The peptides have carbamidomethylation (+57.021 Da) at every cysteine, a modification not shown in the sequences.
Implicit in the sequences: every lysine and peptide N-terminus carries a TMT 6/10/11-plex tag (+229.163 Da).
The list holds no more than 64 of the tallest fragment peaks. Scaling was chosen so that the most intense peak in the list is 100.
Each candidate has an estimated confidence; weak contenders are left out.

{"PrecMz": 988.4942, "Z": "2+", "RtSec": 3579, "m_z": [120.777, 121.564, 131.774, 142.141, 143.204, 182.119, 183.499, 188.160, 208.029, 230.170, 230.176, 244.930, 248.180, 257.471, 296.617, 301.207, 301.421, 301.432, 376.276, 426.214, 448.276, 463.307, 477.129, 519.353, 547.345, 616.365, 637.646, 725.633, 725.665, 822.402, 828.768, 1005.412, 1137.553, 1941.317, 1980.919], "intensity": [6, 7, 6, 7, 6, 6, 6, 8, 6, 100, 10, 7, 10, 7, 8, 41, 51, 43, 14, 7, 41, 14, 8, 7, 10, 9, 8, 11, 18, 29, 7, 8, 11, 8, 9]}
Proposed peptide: AFVCDQCGAQFSK
P(correct): 0.99
Alternative assignments: none in contention
Calculated monoisotopic mass: 1974.9697 Da; Error: +2.1 ppm; Intensity explained: 48%; Protein match: Zinc finger and BTB domain containing 16 (Zbtb16, Q3UQ17); Organism: Mus musculus; Precursor neutral mass: 1974.974 Da; Residues the ladder does not order: C4-D5, Q6-F11
Marked peaks:
230.170	cleaved tag
448.276	b2+
301.207	b1+
822.402	b5+
463.307	y2+
376.276	y1+
1137.553	y8-NH3+
547.345	b3+
519.353	a3+

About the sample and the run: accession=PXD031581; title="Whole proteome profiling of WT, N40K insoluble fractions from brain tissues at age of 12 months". Source species: Mus musculus. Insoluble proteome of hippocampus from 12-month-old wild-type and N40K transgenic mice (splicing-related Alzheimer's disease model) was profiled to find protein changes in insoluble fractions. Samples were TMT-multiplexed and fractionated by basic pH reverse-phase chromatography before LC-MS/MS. Sample details: run type: fraction series; material: hippocampus; time: 12 months of age; extract: RIPA-insoluble fraction (8 M urea, 2% SDS); tmt mix: wild type and N40K transgenic; fraction: 15. Digestion enzyme: trypsin. Instrument used: Q Exactive HF. Fragmentation used: HCD.